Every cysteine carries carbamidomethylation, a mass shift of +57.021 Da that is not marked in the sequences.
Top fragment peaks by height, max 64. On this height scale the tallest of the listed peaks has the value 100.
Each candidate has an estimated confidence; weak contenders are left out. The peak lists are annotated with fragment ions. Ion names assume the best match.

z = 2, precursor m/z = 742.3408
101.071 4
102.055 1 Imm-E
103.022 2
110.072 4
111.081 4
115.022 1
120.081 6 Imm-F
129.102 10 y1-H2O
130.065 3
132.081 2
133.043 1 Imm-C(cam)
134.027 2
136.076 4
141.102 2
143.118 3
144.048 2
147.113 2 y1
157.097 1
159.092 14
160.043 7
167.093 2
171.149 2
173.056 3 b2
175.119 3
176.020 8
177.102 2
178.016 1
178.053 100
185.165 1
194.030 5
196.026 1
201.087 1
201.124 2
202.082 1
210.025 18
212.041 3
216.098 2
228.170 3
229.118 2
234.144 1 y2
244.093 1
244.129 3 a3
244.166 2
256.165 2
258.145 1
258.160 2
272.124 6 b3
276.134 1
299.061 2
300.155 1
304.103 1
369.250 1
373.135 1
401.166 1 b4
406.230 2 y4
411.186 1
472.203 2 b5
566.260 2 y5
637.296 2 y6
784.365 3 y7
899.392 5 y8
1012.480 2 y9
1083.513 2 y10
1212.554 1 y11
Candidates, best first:
* DGVEAIDFACTASK (prob. 0.99)
Mods: only the fixed ones; Chemical formula: C62H98N16O24S; Error: +0.7 ppm; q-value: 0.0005; Neutral mass: 1482.667 Da

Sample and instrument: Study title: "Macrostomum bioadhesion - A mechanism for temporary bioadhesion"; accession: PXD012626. Organism(s): Macrostomum lignano. Sample conditions: strain: DV1; material: adhesive footprints. The protein sample was treated with trypsin for digestion. Which instrument and fragmentation? Q Exactive and HCD.